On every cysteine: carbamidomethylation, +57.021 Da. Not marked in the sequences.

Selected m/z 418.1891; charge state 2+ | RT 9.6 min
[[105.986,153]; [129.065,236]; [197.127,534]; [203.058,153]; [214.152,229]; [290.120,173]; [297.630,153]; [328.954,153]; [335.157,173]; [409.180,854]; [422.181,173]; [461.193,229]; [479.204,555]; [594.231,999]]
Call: QIDGSCR
Certainty: 0.98
Mods: only the fixed ones
Matched intensity: 64%
Bonds covered: 3 of 6
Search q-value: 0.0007
Neutral mass: 834.364 Da
Residues the ladder does not order: Q1-I2, S5-R7
Peaks accounted for: y3 = 422.181, y4 = 479.204, y5 = 594.231, y4-H2O = 461.193, a2 = 214.152, prec-H2O(2+) = 409.180

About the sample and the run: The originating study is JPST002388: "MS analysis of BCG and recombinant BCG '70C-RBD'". Sample details: organism: Mycobacterium bovis BCG; medium: Sauton medium; extract: SDS-PAGE gel band, in-gel trypsin digest. Digest: trypsin. Measurements were performed with TripleTOF 5600 as the instrument.